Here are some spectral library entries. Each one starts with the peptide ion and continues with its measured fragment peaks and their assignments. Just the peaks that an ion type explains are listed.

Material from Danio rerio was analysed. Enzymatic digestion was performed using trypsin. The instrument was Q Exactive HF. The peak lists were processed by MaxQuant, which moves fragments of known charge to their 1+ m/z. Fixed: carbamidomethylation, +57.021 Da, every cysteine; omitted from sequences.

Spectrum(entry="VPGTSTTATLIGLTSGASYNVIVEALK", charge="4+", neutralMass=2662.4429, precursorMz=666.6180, msms={215.139: (10, "int TL"), 260.198: (10, "y2"), 300.156: (11, "int VEA"), 314.170: (7, "int EAL"), 331.233: (9, "y3"), 343.162: (9, "int PGTS"), 413.239: (13, "int IVEA"), 460.277: (17, "y4"), 559.347: (61, "y5"), 672.430: (100, "y6"), 771.499: (29, "y7"), 798.396: (54, "b9-H2O"), 816.410: (17, "b9"), 885.535: (33, "y8"), 911.476: (26, "b10-H2O"), 929.489: (67, "b10"), 1042.565: (15, "b11"), 1048.600: (20, "y9"), 1099.594: (42, "b12"), 1135.642: (23, "y10")})
ID confidence: secure